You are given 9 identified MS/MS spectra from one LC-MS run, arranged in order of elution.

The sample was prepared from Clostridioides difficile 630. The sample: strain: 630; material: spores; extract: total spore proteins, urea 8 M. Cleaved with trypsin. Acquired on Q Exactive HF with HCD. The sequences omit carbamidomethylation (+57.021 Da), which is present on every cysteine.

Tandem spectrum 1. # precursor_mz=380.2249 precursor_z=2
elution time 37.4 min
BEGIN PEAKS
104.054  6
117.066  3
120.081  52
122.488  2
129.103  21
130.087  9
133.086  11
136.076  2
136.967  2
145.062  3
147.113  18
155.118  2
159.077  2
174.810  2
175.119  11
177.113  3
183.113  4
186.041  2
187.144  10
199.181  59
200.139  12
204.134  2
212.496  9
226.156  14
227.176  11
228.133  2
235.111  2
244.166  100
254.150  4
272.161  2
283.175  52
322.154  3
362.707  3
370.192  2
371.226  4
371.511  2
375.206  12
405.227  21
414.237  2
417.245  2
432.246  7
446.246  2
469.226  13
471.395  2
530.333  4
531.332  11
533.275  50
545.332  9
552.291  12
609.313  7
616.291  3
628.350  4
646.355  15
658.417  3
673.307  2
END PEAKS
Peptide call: LLSAMPK
Confidence: 99%
Close rivals: none
Modified residues: none
Error: -1.1 ppm
Backbone bonds with an ion: 6 of 6
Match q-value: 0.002
Residues whose order the peaks leave open: none
Peaks accounted for: 104.054 -> imm. M; 129.103 -> y1-H2O; 130.087 -> y1-NH3; 147.113 -> y1; 159.077 -> internal-SA; 199.181 -> a2; 226.156 -> y2-H2O; 227.176 -> b2; 244.166 -> y2; 254.150 -> internal-LSA-H2O; 272.161 -> internal-LSA; 371.226 -> parent-H2O(2+); 375.206 -> y3; 446.246 -> y4; 533.275 -> y5; 628.350 -> y6-H2O; 646.355 -> y6

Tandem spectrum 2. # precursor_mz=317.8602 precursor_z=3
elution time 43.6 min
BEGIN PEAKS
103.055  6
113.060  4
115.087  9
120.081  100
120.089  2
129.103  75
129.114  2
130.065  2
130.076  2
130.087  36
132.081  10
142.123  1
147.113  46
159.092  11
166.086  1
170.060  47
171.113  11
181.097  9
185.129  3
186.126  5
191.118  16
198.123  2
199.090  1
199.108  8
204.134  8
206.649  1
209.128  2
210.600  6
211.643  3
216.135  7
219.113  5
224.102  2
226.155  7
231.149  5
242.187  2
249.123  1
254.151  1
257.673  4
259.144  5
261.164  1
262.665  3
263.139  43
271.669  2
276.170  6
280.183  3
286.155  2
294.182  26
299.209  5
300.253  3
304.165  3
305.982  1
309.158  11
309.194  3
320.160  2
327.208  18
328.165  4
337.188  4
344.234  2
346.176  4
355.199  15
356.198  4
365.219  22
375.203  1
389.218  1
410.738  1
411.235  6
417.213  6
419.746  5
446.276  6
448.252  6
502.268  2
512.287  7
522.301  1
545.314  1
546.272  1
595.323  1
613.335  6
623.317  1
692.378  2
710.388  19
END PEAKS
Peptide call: IKPTFAFK
Confidence: 99%
Close rivals: none
Modified residues: none
Error: -0.2 ppm
Backbone bonds with an ion: 7 of 7
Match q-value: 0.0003
Residues whose order the peaks leave open: none
Peaks accounted for: 120.081 -> imm. F; 129.103 -> y1-H2O; 130.087 -> y1-NH3; 147.113 -> y1; 211.643 -> b4-H2O(2+); 242.187 -> b2; 276.170 -> y2-H2O; 294.182 -> y2; 320.160 -> internal-TFA; 328.165 -> internal-PTF-H2O; 346.176 -> internal-PTF; 365.219 -> y3; 410.738 -> y7-H2O(2+); 411.235 -> y7-NH3(2+); 417.213 -> internal-PTFA; 419.746 -> y7(2+); 512.287 -> y4; 595.323 -> y5-H2O; 613.335 -> y5; 692.378 -> y6-H2O; 710.388 -> y6

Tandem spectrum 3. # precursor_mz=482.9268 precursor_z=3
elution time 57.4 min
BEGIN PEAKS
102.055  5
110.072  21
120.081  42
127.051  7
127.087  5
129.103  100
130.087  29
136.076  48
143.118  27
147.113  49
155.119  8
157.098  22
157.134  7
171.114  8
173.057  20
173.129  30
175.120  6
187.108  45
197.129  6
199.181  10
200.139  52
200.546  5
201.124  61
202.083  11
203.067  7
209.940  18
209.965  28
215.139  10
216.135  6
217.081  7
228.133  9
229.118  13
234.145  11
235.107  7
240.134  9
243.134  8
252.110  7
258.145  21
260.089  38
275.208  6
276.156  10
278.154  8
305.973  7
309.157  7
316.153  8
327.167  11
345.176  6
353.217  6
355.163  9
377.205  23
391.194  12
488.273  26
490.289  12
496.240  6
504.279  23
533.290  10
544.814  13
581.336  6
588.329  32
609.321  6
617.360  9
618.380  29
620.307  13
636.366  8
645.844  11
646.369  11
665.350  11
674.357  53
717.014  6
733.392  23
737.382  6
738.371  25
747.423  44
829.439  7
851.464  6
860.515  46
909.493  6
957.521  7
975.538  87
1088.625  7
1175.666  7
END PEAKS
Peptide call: VGDSLDLEKLTEK
Confidence: 99%
Close rivals: none
Modified residues: none
Error: -1.9 ppm
Backbone bonds with an ion: 12 of 12
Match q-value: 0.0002
Residues whose order the peaks leave open: none
Peaks accounted for: 102.055 -> imm. E; 129.103 -> a2; 130.087 -> y1-NH3; 147.113 -> y1; 157.098 -> b2; 173.057 -> internal-GD; 173.129 -> internal-SL-CO; 197.129 -> internal-LT-H2O; 201.124 -> internal-SL; 203.067 -> internal-DS; 215.139 -> internal-LT; 229.118 -> internal-LD; 243.134 -> internal-LE; 258.145 -> y2-H2O; 260.089 -> internal-GDS; 276.156 -> y2; 316.153 -> internal-DSL; 377.205 -> y3; 488.273 -> y8(2+); 490.289 -> y4; 544.814 -> y9(2+); 588.329 -> y10(2+); 618.380 -> y5; 645.844 -> y11(2+); 665.350 -> y12-H2O(2+); 674.357 -> y12(2+); 747.423 -> y6; 860.515 -> y7; 957.521 -> y8-H2O; 975.538 -> y8; 1088.625 -> y9; 1175.666 -> y10

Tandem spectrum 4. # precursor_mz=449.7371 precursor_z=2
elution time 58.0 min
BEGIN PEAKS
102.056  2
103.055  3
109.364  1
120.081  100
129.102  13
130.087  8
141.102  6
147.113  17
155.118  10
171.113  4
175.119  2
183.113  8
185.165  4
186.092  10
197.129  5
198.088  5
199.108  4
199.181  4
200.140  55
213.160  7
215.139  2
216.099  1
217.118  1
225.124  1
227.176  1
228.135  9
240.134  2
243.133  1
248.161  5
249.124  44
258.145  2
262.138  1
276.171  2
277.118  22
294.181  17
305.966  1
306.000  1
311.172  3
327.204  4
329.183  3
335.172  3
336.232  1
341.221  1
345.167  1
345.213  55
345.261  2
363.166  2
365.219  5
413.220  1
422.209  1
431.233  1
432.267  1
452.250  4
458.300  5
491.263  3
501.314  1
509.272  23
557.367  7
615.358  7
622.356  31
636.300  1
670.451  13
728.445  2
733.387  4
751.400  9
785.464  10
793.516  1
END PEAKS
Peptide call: FEIGSAFK
Confidence: 99%
Close rivals: none
Modified residues: none
Error: +0.0 ppm
Backbone bonds with an ion: 7 of 7
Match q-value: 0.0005
Residues whose order the peaks leave open: none
Peaks accounted for: 102.056 -> imm. E; 120.081 -> imm. F; 129.102 -> y1-H2O; 130.087 -> y1-NH3; 147.113 -> y1; 171.113 -> internal-IG; 198.088 -> internal-GSA-H2O; 215.139 -> internal-EI-CO; 216.099 -> internal-GSA; 225.124 -> internal-EI-H2O; 240.134 -> internal-IGS-H2O; 243.133 -> internal-EI; 249.124 -> a2; 258.145 -> internal-IGS; 276.171 -> y2-H2O; 277.118 -> b2; 294.181 -> y2; 329.183 -> internal-IGSA; 363.166 -> internal-GSAF; 365.219 -> y3; 452.250 -> y4; 491.263 -> y5-H2O; 509.272 -> y5; 622.356 -> y6; 733.387 -> y7-H2O; 751.400 -> y7
Probably co-isolated: NIIVIPTK, 2+, precursor 449.29. Ions: 228.135 -> b2; 248.161 -> y2; 341.221 -> b3; 345.213 -> y3; 458.300 -> y4; 557.367 -> y5; 670.451 -> y6

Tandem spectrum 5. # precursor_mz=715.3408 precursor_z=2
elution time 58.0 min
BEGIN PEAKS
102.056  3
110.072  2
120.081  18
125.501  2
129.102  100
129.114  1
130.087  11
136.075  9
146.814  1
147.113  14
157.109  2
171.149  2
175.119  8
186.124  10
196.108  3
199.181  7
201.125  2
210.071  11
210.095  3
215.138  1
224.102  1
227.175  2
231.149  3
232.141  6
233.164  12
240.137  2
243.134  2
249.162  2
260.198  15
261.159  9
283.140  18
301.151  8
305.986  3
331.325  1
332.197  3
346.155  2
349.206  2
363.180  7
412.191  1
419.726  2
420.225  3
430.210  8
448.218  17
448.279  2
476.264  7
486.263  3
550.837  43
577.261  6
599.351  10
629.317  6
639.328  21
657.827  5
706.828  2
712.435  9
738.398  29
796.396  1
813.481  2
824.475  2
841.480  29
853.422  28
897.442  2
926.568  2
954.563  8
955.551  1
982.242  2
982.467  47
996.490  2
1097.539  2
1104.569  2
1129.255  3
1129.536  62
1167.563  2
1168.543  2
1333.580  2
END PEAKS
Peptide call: DGKFEDVYIMGR
Confidence: 99%
Close rivals: none
Modified residues: none
Error: -2.6 ppm
Backbone bonds with an ion: 11 of 11
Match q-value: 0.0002
Residues whose order the peaks leave open: none
Peaks accounted for: 102.056 -> imm. E; 120.081 -> imm. F; 129.114 -> imm. R; 136.075 -> imm. Y; 157.109 -> y1-H2O; 175.119 -> y1; 186.124 -> internal-GK; 232.141 -> y2; 283.140 -> b3-H2O; 301.151 -> b3; 346.155 -> y3-NH3; 363.180 -> y3; 420.225 -> a4; 430.210 -> b4-H2O; 448.218 -> b4; 476.264 -> y4; 577.261 -> b5; 629.317 -> y10(2+); 639.328 -> y5; 657.827 -> y11(2+); 706.828 -> parent-NH3(2+); 738.398 -> y6; 853.422 -> y7; 982.467 -> y8; 1129.536 -> y9

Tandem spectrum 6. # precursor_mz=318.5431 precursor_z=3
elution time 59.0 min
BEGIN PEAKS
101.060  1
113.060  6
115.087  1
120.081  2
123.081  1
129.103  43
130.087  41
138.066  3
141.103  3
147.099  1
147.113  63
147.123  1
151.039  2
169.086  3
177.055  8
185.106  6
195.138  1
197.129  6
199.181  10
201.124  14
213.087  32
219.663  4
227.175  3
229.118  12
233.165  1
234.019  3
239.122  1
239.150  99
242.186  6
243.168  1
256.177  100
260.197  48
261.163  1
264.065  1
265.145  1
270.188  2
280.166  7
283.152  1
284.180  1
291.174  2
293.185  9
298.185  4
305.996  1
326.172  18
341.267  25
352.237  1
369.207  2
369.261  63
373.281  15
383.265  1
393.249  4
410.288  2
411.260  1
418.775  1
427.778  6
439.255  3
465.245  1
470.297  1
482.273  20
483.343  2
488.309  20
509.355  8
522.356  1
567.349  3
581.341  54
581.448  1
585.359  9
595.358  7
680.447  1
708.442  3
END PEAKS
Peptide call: VRIPDILK
Confidence: 99%
Close rivals: none
Modified residues: none
Error: +0.5 ppm
Backbone bonds with an ion: 7 of 7
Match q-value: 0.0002
Residues whose order the peaks leave open: none
Peaks accounted for: 129.103 -> y1-H2O; 130.087 -> y1-NH3; 147.113 -> y1; 199.181 -> internal-IL-CO; 201.124 -> internal-DI-CO; 213.087 -> internal-PD; 227.175 -> internal-IL; 229.118 -> internal-DI; 239.150 -> b2-NH3; 242.186 -> y2-H2O; 243.168 -> y2-NH3; 256.177 -> b2; 260.197 -> y2; 284.180 -> y5-H2O(2+); 291.174 -> b5(2+); 293.185 -> y5(2+); 326.172 -> internal-IPD; 341.267 -> a3; 352.237 -> b3-NH3; 369.261 -> b3; 373.281 -> y3; 418.775 -> y7-H2O(2+); 427.778 -> y7(2+); 439.255 -> internal-IPDI; 470.297 -> y4-H2O; 482.273 -> internal-RIPD; 488.309 -> y4; 567.349 -> y5-H2O; 581.341 -> b5; 585.359 -> y5

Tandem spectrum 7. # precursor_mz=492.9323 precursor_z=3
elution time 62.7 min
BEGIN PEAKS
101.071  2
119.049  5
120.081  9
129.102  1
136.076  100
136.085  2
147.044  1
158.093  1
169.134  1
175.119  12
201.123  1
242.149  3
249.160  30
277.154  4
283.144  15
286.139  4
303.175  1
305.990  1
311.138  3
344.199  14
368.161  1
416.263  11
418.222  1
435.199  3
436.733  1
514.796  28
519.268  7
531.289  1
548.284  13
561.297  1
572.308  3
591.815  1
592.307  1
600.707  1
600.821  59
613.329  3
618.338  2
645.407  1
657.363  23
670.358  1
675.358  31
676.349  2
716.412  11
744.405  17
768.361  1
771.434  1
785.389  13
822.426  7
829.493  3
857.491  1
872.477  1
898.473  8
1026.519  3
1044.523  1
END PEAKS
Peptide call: YLGDLLDRDIQR
Confidence: 99%
Close rivals: none
Modified residues: none
Error: +1.2 ppm
Backbone bonds with an ion: 9 of 11
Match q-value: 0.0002
Residues whose order the peaks leave open: L5-D7
Peaks accounted for: 101.071 -> imm. Q; 136.076 -> imm. Y; 158.093 -> y1-NH3; 175.119 -> y1; 242.149 -> internal-IQ; 249.160 -> a2; 277.154 -> b2; 286.139 -> internal-LGD; 303.175 -> y2; 344.199 -> y5(2+); 416.263 -> y3; 514.796 -> y8(2+); 531.289 -> y4; 572.308 -> y9(2+); 591.815 -> y10-H2O(2+); 592.307 -> y10-NH3(2+); 600.821 -> y10(2+); 657.363 -> y11(2+); 670.358 -> y5-NH3; 785.389 -> y6-NH3; 898.473 -> y7-NH3
Probably co-isolated: YFGVTGWR, 2+, precursor 493.25. Ions: 311.138 -> b2; 368.161 -> b3; 418.222 -> y3; 519.268 -> y4; 618.338 -> y5; 675.358 -> y6; 822.426 -> y7

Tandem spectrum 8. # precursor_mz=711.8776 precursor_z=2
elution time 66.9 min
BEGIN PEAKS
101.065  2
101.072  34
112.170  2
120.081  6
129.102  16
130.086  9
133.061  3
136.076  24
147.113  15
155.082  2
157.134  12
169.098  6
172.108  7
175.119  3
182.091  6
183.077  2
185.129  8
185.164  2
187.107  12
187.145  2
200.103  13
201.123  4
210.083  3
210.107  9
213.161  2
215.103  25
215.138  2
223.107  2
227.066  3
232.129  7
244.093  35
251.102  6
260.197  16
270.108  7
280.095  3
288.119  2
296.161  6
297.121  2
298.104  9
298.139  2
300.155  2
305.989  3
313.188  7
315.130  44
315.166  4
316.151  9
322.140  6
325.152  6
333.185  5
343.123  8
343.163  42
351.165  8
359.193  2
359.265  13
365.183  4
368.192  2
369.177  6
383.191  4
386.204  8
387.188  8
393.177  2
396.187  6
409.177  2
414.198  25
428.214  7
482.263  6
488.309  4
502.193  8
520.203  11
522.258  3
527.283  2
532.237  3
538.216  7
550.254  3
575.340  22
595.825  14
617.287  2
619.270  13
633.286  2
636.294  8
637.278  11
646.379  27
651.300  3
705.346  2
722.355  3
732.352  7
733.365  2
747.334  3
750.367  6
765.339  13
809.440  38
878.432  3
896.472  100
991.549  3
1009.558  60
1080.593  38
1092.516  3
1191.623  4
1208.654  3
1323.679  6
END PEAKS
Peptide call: VDQALSYASEVIK
Confidence: 99%
Close rivals: none
Modified residues: none
Error: +0.3 ppm
Backbone bonds with an ion: 12 of 12
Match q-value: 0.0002
Residues whose order the peaks leave open: none
Peaks accounted for: 101.072 -> imm. Q; 129.102 -> y1-H2O; 130.086 -> y1-NH3; 136.076 -> imm. Y; 147.113 -> y1; 157.134 -> internal-AL-CO; 172.108 -> internal-QA-CO; 185.129 -> internal-AL; 185.164 -> internal-VI-CO; 187.107 -> a2; 200.103 -> internal-QA; 201.123 -> internal-LS; 213.161 -> internal-VI; 215.103 -> b2; 223.107 -> internal-SY-CO; 244.093 -> internal-DQ; 251.102 -> internal-SY; 260.197 -> y2; 270.108 -> internal-ASE-H2O; 288.119 -> internal-ASE; 298.139 -> internal-SEV-H2O; 313.188 -> internal-QAL; 315.130 -> internal-DQA; 315.166 -> a3; 316.151 -> internal-SEV; 322.140 -> internal-SYA; 325.152 -> b3-H2O; 343.163 -> b3; 359.265 -> y3; 386.204 -> a4; 387.188 -> internal-ASEV; 396.187 -> b4-H2O; 414.198 -> b4; 428.214 -> internal-DQAL; 488.309 -> y4; 527.283 -> b5; 575.340 -> y5; 595.825 -> y11-H2O(2+); 646.379 -> y6; 809.440 -> y7; 896.472 -> y8; 991.549 -> y9-H2O; 1009.558 -> y9; 1080.593 -> y10; 1191.623 -> y11-NH3; 1208.654 -> y11; 1323.679 -> y12

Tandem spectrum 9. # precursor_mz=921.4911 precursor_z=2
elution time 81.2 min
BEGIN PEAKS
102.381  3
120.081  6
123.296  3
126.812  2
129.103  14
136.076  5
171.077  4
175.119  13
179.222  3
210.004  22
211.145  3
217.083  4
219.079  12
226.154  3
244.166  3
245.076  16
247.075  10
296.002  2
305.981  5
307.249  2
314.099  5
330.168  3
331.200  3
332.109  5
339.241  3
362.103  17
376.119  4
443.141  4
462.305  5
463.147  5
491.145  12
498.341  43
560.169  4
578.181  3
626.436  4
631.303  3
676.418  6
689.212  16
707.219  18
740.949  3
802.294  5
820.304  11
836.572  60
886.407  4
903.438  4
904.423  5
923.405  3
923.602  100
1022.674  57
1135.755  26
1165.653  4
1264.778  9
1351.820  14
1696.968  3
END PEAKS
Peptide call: DMDESELVSPLKPIIR
Confidence: 99%
Close rivals: none
Modified residues: none
Error: +3.9 ppm
Backbone bonds with an ion: 11 of 15
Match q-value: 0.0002
Residues whose order the peaks leave open: D1-M2, P10-L11, P13-I15
Peaks accounted for: 175.119 -> y1; 211.145 -> internal-PL; 217.083 -> internal-ES; 219.079 -> a2; 226.154 -> internal-KP; 245.076 -> internal-DE; 247.075 -> b2; 314.099 -> internal-DES-H2O; 330.168 -> internal-SEL; 332.109 -> internal-DES; 339.241 -> internal-PLK; 362.103 -> b3; 376.119 -> internal-MDE; 462.305 -> y8(2+); 463.147 -> a4; 491.145 -> b4; 498.341 -> y4; 560.169 -> b5-H2O; 578.181 -> b5; 626.436 -> y5; 676.418 -> y12(2+); 689.212 -> b6-H2O; 707.219 -> b6; 802.294 -> b7-H2O; 820.304 -> b7; 836.572 -> y7; 923.602 -> y8; 1022.674 -> y9; 1135.755 -> y10; 1351.820 -> y12